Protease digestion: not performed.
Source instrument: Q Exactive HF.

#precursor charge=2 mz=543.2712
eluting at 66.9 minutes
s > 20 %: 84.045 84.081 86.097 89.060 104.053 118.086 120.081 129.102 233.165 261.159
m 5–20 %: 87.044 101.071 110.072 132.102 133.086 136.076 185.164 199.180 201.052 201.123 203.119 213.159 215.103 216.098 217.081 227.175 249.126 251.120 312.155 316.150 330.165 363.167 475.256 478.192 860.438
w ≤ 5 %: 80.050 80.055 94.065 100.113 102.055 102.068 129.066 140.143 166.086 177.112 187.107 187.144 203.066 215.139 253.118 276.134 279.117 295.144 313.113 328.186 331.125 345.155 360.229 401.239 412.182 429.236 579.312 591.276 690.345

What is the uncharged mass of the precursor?
Evaluating 2 × (m/z − 1.00728) gives 1084.528 Da.

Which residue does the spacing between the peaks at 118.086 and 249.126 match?
The gap is 131.040, which matches methionine (M), residue mass 131.040.

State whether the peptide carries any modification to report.
The answer is no.

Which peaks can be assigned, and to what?
immonium Q-17 at 84.045, immonium L/I at 86.097, immonium Q at 101.071, immonium M at 104.053, y1 at 118.086, immonium F at 120.081, int LV-28 at 185.164, int VD-28 at 187.107, int DS at 203.066, int LV at 213.159, int VD at 215.103, int SQ at 216.098, a2 at 233.165, y2 at 249.126, int FM-28 at 251.120, b2 at 261.159, int QF at 276.134, int FM at 279.117, int DSQ-18 at 313.113, int LVD at 328.186, int DSQ at 331.125, int SQF-18 at 345.155, b3 at 360.229, int SQF at 363.167, b4 at 475.256, int DSQF at 478.192, b6 at 690.345

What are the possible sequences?
FLVDSQFMV
Est. probability: 99%

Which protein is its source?
GPN-loop GTPase 3 (GPN3, Q9UHW5), residues 138 to 146.